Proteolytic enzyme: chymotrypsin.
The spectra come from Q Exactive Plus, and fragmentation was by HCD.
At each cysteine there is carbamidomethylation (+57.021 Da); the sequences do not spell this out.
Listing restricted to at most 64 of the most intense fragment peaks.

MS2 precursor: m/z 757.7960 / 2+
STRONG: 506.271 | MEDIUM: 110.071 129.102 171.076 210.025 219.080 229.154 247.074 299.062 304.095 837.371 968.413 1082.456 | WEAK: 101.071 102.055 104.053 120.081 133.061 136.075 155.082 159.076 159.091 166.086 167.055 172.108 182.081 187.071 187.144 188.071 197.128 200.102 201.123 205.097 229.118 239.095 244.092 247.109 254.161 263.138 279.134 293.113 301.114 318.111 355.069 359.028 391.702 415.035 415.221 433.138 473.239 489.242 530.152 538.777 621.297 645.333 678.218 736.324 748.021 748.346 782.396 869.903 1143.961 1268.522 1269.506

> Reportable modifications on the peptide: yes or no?
None to report.

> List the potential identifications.
1. DMGENMTDDPRSF, very strong, 99%

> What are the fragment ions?
506.271: y4, 219.080: a2, 837.371: y7, 247.074: b2, 1082.456: y9, 304.095: b3, 968.413: y8, 120.081: immonium F, 187.071: GE internal, 301.114: GEN internal, 1268.522: y11, 736.324: y6, 244.092: EN internal, 530.152: b5-17, 104.053: immonium M, 166.086: y1, 102.055: immonium E, 433.138: b4, 678.218: b6, 621.297: y5, 159.076: GE-28 internal, 489.242: y4-17, 318.111: MGE internal, 254.161: PR internal

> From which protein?
Protein piccolo (PCLO, Q9Y6V0), residues 3425 to 3437.

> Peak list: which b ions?
b2, b3, b4 and b6.